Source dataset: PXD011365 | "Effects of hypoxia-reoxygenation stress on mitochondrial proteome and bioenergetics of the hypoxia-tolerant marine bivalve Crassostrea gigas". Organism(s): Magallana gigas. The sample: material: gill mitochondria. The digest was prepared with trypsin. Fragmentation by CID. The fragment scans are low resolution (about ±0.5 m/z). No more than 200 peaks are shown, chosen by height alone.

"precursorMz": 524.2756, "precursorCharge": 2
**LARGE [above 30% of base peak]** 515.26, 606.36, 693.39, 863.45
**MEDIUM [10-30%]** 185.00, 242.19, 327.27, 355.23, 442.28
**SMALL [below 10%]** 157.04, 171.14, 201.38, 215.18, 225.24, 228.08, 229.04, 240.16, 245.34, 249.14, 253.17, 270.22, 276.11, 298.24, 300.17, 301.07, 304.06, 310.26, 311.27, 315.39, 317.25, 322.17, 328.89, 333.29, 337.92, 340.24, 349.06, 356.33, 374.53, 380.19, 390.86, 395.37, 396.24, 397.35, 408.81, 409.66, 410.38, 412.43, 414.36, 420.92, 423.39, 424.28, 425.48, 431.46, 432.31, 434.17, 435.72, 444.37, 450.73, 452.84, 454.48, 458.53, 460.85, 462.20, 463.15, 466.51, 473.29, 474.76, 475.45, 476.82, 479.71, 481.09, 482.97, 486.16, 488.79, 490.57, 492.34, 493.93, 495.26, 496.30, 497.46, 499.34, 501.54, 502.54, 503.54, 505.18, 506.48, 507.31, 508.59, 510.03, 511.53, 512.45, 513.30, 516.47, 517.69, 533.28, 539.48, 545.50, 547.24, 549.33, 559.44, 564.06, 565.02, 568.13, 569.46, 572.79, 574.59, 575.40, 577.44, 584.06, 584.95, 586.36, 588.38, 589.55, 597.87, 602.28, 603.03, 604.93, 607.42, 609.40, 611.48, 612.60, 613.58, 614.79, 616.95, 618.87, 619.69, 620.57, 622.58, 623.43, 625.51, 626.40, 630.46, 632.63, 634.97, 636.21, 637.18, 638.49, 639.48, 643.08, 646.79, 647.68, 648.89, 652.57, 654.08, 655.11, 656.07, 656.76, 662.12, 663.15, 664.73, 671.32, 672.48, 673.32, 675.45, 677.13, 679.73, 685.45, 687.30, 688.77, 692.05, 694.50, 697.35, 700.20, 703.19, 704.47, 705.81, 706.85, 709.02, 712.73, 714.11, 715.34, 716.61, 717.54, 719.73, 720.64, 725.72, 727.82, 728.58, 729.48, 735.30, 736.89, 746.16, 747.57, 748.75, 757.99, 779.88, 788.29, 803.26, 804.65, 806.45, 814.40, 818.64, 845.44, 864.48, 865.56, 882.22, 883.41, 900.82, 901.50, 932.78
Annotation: 157.04 is a(2) | 185.00 is b(2) | 242.19 is b(3) | 327.27 is a(4) | 333.29 is y(2) | 355.23 is b(4) | 356.33 is b(4) isotope | 414.36 is a(5) | 423.39 is y(8)-H2O^2+ | 432.31 is y(8)^2+ | 442.28 is b(5) | 462.20 is y(3) | 463.15 is y(3) isotope | 488.79 is y(9)^2+ | 499.34 is b(6) | 515.26 is prec-H2O^2+ | 549.33 is y(4) | 606.36 is y(5) | 607.42 is y(5) isotope | 675.45 is y(6)-H2O | 693.39 is y(6) | 694.50 is y(6) isotope | 697.35 is b(8)-H2O | 715.34 is b(8) | 806.45 is y(7) | 845.44 is y(8)-H2O | 863.45 is y(8) | 864.48 is y(8) isotope | 883.41 is b(9)-H2O | 901.50 is b(9)
Best hit: ALGLSGSEWK
Probability: 99%
Mods: none; Molecular formula: C47H74N12O15; Error: -2.9 ppm; Share of listed intensity explained: 72%; Bond coverage: 9 of 9; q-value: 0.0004; Measured neutral mass: 1046.537 Da